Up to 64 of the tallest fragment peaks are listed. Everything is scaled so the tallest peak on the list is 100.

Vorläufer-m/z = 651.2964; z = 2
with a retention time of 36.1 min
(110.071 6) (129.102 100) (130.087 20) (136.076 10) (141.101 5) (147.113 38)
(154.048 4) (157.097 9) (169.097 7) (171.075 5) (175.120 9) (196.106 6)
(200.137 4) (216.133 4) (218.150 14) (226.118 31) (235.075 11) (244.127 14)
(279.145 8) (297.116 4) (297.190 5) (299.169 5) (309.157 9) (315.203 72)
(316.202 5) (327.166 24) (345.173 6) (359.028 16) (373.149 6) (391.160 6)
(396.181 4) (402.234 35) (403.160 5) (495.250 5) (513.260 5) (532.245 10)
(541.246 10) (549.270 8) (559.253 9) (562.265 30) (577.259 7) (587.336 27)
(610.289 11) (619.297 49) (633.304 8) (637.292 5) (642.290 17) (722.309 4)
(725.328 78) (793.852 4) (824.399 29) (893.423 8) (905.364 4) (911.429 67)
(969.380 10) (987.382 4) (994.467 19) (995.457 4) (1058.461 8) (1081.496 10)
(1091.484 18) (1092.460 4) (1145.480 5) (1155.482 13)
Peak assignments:
m/z 129.10: a1
m/z 130.09: y1-NH3
m/z 136.08: Imm-Y
m/z 141.10: int(PA-CO)
m/z 147.11: y1
m/z 157.10: b1
m/z 169.10: int(PA)
m/z 200.14: y2-H2O
m/z 216.13: a2
m/z 218.15: y2
m/z 226.12: b2-H2O
m/z 235.08: int(SM[Oxidation])
m/z 244.13: b2
m/z 297.19: y3-H2O
m/z 315.20: y3
m/z 327.17: b3-CH4SO
m/z 373.15: b3-H2O
m/z 391.16: b3
m/z 402.23: y4
m/z 549.27: a5
m/z 559.25: b5-H2O
m/z 562.27: y5
m/z 577.26: b5
m/z 619.30: precursor-CH4SO^2
m/z 642.29: precursor-H2O^2
m/z 725.33: y6
m/z 824.40: y7
m/z 893.42: y8-H2O
m/z 911.43: y8
m/z 969.38: b8-H2O
m/z 987.38: b8
m/z 994.47: y9-CH4SO
m/z 1058.46: y9
m/z 1081.50: y10-CH4SO
m/z 1091.48: b10-CH4SO
m/z 1155.48: b10
Putative peptide: [Formyl]-KSM[Oxidation]SVYC[Carbamidomethyl]SPAK, probability 90%
Modified residues: formylation on the N-terminus, oxidation on M3 and carbamidomethylation on C7; Molecular formula: C54H88N14O19S2; Calculated mass: 1300.5792 Da; Precursor mass error: -0.7 ppm; Bond coverage: 10 of 10; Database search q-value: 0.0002; Protein: Sarcoplasmic/endoplasmic reticulum calcium ATPase 1 (Atp2a1, Q8R429); Protein positions: 492-502; Precursor neutral mass: 1300.578 Da; Order not shown by the fragments: none

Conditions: Sample organism: Mus musculus. Recorded for this sample: genotype: wild type; material: skeletal muscle; extract: integral membrane fraction (carbonate-extracted); time: adult. The proteins underwent trypsin digestion.